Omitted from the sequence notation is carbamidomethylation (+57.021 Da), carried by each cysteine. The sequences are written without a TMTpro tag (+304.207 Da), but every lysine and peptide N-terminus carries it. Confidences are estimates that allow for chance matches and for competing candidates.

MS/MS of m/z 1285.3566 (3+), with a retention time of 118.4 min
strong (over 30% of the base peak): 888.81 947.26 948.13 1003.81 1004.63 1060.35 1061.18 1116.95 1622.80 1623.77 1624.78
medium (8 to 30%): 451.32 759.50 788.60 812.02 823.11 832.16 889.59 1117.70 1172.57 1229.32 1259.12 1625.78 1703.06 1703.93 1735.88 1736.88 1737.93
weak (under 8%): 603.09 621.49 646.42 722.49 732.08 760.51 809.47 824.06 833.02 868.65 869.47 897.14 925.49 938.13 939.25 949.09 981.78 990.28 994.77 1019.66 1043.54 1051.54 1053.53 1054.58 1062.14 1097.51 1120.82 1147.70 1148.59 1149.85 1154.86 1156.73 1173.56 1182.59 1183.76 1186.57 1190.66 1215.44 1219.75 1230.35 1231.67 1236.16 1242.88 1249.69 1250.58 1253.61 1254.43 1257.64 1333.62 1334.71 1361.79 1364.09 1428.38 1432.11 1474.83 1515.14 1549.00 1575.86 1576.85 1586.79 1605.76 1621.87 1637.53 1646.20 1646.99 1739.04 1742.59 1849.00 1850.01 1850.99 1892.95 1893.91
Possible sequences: {"VLELPYQGEELSMVILLPDDIEDESTGLK": "90%"}
Matched intensity: 57%
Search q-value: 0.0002
Protein match: Leukocyte elastase inhibitor (SERPINB1, P30740)
Location: 216-244
Stretches of unproven order: V1-E3, P5-Y6, G8-E9, E10-L11, M13-V14, P18-I21, D23-E24, G27-L28
Fragment matches:
451.32,y1+
621.49,y3+
646.42,b3+
722.49,y4+
759.50,b4+
760.51,b4+ isotope
788.60,b11++
809.47,y5+
812.02,y12++
832.16,b12++
947.26,b14++
1003.81,b15++
1019.66,b6+
1053.53,y7+
1060.35,b16++
1116.95,b17++
1147.70,b7+
1148.59,b7+ isotope
1182.59,y8+
1333.62,b9+
1334.71,b9+ isotope
1575.86,b11+
1576.85,b11+ isotope
1605.76,y12-NH3+
1622.80,y12+
1623.77,y12+ isotope
1735.88,y13+
1736.88,y13+ isotope
1849.00,y14+
1850.01,y14+ isotope
1892.95,b14+
1893.91,b14+ isotope

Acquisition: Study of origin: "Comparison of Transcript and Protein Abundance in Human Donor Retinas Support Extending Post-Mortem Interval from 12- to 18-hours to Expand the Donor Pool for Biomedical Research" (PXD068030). This one is from Homo sapiens. Sample details: material: retina (macular punch inferior to fovea); mixed in multiplex: post-mortem interval 12 h and 18 h, 7 donors; fraction: high pH fraction 27% acetonitrile. Proteins were subjected to digestion with trypsin. Fragmentation by CID; spectra measured on Orbitrap Eclipse. Low-resolution MS/MS; allow 0.5 m/z on fragment masses.